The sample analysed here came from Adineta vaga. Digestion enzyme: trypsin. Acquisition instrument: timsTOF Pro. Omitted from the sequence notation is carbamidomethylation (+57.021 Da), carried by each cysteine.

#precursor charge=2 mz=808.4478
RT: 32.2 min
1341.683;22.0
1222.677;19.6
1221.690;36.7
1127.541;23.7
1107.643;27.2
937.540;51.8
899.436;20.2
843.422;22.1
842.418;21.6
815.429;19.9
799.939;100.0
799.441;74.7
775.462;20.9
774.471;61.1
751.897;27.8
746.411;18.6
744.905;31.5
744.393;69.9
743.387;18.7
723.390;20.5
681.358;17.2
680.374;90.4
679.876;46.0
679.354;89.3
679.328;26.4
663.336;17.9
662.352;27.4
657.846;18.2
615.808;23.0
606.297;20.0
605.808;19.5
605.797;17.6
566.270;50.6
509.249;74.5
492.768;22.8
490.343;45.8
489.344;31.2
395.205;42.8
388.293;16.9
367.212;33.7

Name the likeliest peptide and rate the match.
- LGSHNGLYGLDTIKK: 99%

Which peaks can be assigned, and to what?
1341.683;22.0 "b13"
1222.677;19.6 "?"
1221.690;36.7 "y11"
1127.541;23.7 "b11"
1107.643;27.2 "y10"
937.540;51.8 "y8"
899.436;20.2 "b9"
843.422;22.1 "b8 iso1"
842.418;21.6 "b8"
815.429;19.9 "?"
799.939;100.0 "precursor-NH3++"
799.441;74.7 "precursor-H2O++"
775.462;20.9 "?"
774.471;61.1 "y7"
751.897;27.8 "y14++"
746.411;18.6 "?"
744.905;31.5 "?"
744.393;69.9 "?"
743.387;18.7 "y14-NH3++"
723.390;20.5 "y13++"
681.358;17.2 "?"
680.374;90.4 "?"
679.876;46.0 "y12++"
679.354;89.3 "b7"
679.328;26.4 "?"
663.336;17.9 "?"
662.352;27.4 "?"
657.846;18.2 "?"
615.808;23.0 "?"
606.297;20.0 "b12-NH3++"
605.808;19.5 "?"
605.797;17.6 "b12-H2O++"
566.270;50.6 "b6"
509.249;74.5 "b5"
492.768;22.8 "?"
490.343;45.8 "?"
489.344;31.2 "y4"
395.205;42.8 "b4"
388.293;16.9 "y3"
367.212;33.7 "a4"

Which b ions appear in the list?
b4, b5, b6, b7, b8, b9, b11 and b13.